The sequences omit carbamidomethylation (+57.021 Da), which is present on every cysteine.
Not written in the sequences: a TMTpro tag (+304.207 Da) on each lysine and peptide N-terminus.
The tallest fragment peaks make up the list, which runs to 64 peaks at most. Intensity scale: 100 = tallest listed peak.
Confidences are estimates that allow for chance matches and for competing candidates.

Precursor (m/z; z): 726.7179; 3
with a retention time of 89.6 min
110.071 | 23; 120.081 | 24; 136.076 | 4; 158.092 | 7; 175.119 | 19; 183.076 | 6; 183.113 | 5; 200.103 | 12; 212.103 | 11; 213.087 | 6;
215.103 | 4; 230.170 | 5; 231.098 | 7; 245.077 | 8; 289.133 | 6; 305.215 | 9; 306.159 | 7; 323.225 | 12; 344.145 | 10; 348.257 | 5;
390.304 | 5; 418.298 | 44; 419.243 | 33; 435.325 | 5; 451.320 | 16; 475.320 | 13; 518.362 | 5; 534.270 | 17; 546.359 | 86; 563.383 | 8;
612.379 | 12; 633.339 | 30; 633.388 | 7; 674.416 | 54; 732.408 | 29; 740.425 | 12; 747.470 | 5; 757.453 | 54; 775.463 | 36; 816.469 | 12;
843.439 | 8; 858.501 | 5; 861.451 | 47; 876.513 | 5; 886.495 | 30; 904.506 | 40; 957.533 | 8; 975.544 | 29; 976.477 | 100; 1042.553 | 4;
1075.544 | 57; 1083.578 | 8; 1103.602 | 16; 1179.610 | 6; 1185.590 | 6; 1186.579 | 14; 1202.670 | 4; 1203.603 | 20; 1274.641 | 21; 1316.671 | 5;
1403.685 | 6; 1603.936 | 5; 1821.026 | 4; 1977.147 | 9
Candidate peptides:
1. LQQTQ[Deamidated]AQVDEVVDIMR - 0.99
Mods: deamidation on Q5
Elemental formula: C86[13C]7H157N23[15N]2O32S
Monoisotopic mass: 2177.1323 Da
Precursor error: -0.2 ppm
Share of listed intensity explained: 80%
Backbone bonds with an ion: 15 of 15
Protein's organism: Rattus norvegicus
Measured neutral mass: 2177.132 Da
Order taken from the database: none
Fragment annotation:
110.071 | 23 = unassigned; 120.081 | 24 = unassigned; 136.076 | 4 = unassigned; 158.092 | 7 = y1-NH3; 175.119 | 19 = y1; 183.076 | 6 = unassigned; 183.113 | 5 = unassigned; 200.103 | 12 = internal AQ; 212.103 | 11 = unassigned; 213.087 | 6 = internal TQ[Deamidated]-H2O;
215.103 | 4 = internal VD; 230.170 | 5 = unassigned; 231.098 | 7 = internal TQ[Deamidated]; 245.077 | 8 = internal DE; 289.133 | 6 = y2-NH3; 305.215 | 9 = cleaved tag; 306.159 | 7 = y2; 323.225 | 12 = unassigned; 344.145 | 10 = internal VDE; 348.257 | 5 = unassigned;
390.304 | 5 = a1; 418.298 | 44 = b1; 419.243 | 33 = y3; 435.325 | 5 = unassigned; 451.320 | 16 = unassigned; 475.320 | 13 = unassigned; 518.362 | 5 = a2; 534.270 | 17 = y4; 546.359 | 86 = b2; 563.383 | 8 = unassigned;
612.379 | 12 = unassigned; 633.339 | 30 = y5; 633.388 | 7 = unassigned; 674.416 | 54 = b3; 732.408 | 29 = y6; 740.425 | 12 = unassigned; 747.470 | 5 = a4; 757.453 | 54 = b4-H2O; 775.463 | 36 = b4; 816.469 | 12 = unassigned;
843.439 | 8 = y7-H2O; 858.501 | 5 = unassigned; 861.451 | 47 = y7; 876.513 | 5 = a5; 886.495 | 30 = b5-H2O; 904.506 | 40 = b5; 957.533 | 8 = b6-H2O; 975.544 | 29 = b6; 976.477 | 100 = y8; 1042.553 | 4 = unassigned;
1075.544 | 57 = y9; 1083.578 | 8 = unassigned; 1103.602 | 16 = b7; 1179.610 | 6 = unassigned; 1185.590 | 6 = y10-H2O; 1186.579 | 14 = y10-NH3; 1202.670 | 4 = b8; 1203.603 | 20 = y10; 1274.641 | 21 = y11; 1316.671 | 5 = unassigned;
1403.685 | 6 = y12; 1603.936 | 5 = unassigned; 1821.026 | 4 = unassigned; 1977.147 | 9 = unassigned

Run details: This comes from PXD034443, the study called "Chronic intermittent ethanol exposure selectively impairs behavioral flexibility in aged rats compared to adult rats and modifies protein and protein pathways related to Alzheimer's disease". The biological material was derived from Rattus norvegicus. Sample conditions: material: hippocampus; time: young adult (8 weeks old at start); tmt mix: ethanol gavage and water gavage rats; fraction: 15. The protein sample was treated with trypsin for digestion. The instrument in this experiment was Q Exactive HF.